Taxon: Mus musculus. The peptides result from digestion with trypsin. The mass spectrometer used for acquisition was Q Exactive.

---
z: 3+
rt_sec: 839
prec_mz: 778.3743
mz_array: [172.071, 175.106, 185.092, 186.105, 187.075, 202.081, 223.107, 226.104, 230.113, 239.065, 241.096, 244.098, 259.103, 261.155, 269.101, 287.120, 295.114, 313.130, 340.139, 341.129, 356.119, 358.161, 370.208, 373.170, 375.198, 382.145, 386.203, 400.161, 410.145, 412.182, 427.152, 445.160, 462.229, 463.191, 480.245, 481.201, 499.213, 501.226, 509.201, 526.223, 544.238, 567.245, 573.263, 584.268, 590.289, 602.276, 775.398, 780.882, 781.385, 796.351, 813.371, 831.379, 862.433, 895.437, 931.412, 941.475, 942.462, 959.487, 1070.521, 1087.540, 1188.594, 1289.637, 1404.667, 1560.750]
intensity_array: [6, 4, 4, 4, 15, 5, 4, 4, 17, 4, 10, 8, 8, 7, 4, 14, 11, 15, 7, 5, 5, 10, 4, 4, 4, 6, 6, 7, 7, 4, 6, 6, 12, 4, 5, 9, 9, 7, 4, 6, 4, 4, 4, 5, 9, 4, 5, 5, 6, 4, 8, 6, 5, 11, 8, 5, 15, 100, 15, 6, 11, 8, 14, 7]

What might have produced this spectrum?
* ADGNSVTQGVDTTQPSK[+57.0215]QSNNK (90%)

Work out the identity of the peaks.
172.071 int(GN), 185.092 int(PS), 202.081 int(NS), 223.107 y4-NH3^2, 230.113 int(TQ), 259.103 int(GNS), 261.155 y2, 370.208 int(PSK[+57.0215]), 373.170 int(GVDT), 375.198 y3, 386.203 int(VTQG), 427.152 b5-H2O, 445.160 b5, 462.229 y4, 480.245 y8^2, 526.223 b6-H2O, 544.238 b6, 573.263 y5-NH3, 590.289 y5, 775.398 y6, 780.882 y14^2, 781.385 y14^2 M+1, 862.433 y7, 895.437 y16^2, 941.475 y8-H2O, 942.462 y8-NH3, 959.487 y8, 1070.521 y9-NH3, 1087.540 y9, 1188.594 y10, 1289.637 y11, 1404.667 y12, 1560.750 y14

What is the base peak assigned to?
Identity of m/z 959.487: y8 - the last 8 residues (PSKQSNNK), charge 1+.

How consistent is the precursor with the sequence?
The computed m/z is 778.3703; the error is therefore +5.1 ppm.

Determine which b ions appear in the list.
b5 and b6.

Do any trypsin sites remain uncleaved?
Zero missed sites.